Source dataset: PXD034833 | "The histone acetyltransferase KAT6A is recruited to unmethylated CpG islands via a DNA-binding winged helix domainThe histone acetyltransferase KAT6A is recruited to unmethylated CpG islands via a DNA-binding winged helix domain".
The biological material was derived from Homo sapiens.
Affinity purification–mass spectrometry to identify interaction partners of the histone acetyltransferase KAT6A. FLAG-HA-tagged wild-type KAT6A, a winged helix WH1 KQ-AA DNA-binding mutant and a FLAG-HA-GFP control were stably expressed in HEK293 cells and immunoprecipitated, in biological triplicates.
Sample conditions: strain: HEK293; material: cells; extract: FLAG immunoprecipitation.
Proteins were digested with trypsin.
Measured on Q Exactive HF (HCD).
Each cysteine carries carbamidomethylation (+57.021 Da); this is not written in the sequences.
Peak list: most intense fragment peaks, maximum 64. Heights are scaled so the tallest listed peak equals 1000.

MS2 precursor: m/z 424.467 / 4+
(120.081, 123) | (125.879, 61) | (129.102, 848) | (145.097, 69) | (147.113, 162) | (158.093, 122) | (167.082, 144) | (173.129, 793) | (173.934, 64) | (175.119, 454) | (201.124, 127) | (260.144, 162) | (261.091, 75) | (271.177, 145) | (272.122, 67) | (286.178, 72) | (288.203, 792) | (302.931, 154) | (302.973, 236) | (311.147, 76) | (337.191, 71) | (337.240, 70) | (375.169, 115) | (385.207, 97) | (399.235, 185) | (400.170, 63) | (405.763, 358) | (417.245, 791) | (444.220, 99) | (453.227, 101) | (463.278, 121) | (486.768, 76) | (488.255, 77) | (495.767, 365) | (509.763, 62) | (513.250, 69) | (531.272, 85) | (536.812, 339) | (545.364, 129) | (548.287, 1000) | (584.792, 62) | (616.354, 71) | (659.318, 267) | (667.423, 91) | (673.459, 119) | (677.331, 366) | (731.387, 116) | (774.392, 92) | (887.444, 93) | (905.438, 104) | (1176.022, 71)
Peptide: MKDLKDSSIEMELR
Assignment confidence: secure, 98%
PTMs: none | Chemical formula: C70H123N19O25S2 | Matched intensity: 58% | Bonds covered: 11 of 13 | Source protein: MAX gene-associated protein (MGA, Q8IWI9) | Location: 2780-2793 | Precursor neutral mass: 1693.839 Da | Residues whose order the peaks leave open: M1-K2
Annotation: 158.09 = y1-NH3; 173.13 = SI-CO internal; 175.12 = y1; 201.12 = SI internal; 260.14 = b2; 261.09 = EM internal; 271.18 = y2-NH3; 288.20 = y2; 375.17 = b3; 399.24 = y3-H2O; 417.25 = y3; 444.22 = b8-H2O(2+); 453.23 = b8(2+); 488.26 = b4; 509.76 = b9(2+); 548.29 = y4; 616.35 = b5; 659.32 = y5-H2O; 677.33 = y5; 731.39 = b6; 887.44 = b8-H2O; 905.44 = b8